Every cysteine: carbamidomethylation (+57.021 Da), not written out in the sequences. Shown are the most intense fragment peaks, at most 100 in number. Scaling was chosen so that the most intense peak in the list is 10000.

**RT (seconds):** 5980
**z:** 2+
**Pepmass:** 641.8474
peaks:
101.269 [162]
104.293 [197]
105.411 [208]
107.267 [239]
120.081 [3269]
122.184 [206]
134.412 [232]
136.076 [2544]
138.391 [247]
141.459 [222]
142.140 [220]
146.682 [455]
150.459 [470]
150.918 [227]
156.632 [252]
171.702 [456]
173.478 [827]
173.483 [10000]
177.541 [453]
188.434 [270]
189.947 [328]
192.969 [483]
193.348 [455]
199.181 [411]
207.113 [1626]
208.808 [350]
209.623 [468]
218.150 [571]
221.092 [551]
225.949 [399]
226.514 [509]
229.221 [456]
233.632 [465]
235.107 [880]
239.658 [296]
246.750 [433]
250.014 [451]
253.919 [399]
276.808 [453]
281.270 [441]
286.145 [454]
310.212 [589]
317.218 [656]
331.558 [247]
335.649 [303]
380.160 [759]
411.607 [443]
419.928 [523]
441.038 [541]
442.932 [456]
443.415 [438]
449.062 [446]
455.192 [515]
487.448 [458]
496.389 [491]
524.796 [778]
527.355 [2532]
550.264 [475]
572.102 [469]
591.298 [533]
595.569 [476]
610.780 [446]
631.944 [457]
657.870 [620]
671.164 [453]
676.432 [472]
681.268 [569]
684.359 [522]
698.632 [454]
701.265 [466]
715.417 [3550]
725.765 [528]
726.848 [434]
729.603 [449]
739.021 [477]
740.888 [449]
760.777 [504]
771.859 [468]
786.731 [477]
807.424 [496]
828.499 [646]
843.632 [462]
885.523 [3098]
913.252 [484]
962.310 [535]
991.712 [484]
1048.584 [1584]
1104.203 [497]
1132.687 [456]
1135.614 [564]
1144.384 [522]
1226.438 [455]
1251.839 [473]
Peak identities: 218.150 is y2 +AK; 317.218 is y3 +V; 527.355 is y5 +PL; 715.417 is y7 +GM; 828.499 is y8 +L; 885.523 is y9 +G; 1048.584 is y10 +Y; 524.796 is y10²⁺; 1135.614 is y11 +S; 235.107 is b2 +FS; 455.192 is b4 +YG; 380.160 is b3-H2O; 550.264 is b5-H2O; 207.113 is a2; 310.212 is internal PLV; 120.081 is F immonium; 136.076 is Y immonium
Call: FSYGLGMPLVAK
Estimated confidence: 0.99
Alternatives: none in contention
Precursor error: +0.9 ppm | Share of listed intensity explained: 37% | Measured neutral mass: 1281.680 Da

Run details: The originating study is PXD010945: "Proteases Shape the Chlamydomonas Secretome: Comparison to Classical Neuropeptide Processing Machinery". Species: Chlamydomonas reinhardtii. Conditions of this sample: material: soluble secretome of mating gametes; extract: SDS-PAGE gel slice, tryptic digest. The proteins had been digested by trypsin. The instrument was Orbitrap Fusion, and the fragmentation method was HCD.